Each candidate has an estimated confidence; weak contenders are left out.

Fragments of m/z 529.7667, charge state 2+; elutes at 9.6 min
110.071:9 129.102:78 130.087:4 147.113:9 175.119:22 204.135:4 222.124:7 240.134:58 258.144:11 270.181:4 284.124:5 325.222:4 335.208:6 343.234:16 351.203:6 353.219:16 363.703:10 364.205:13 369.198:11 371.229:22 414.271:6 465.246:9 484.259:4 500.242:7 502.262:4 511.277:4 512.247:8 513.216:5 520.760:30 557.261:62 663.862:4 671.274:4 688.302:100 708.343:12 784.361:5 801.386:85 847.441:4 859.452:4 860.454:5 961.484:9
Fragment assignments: 175.119 y1+ +R, 369.198 y3+ +GH, 500.242 y4+ +M, 557.261 y5+ +G, 688.302 y6+ +M, 801.386 y7+ +I, 465.246 y8++ +K, 258.144 b2+ +EK, 371.229 b3+ +I, 671.274 y6-NH3+, 784.361 y7-NH3+, 240.134 b2-H2O+, 353.219 b3-H2O+, 484.259 b4-H2O+, 343.234 a3+, 520.760 precursor-H2O++, 110.071 Imm-H
First choice: EKIMGMGHR (high, 99%)
Formula: C43H75N15O12S2 | Error: +2.6 ppm | Explained intensity: 69% | Protein: Citrate synthase (Amuc_1572, B2ULK6)

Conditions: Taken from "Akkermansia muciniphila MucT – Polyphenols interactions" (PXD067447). Derived from Akkermansia muciniphila ATCC BAA-835. Sample details: strain: MucT (ATCC BAA-835); material: cells; medium: basal medium; treatment: vehicle control; time: 12 h. enzyme=trypsin. Run on Orbitrap Exploris 480, fragmented with HCD.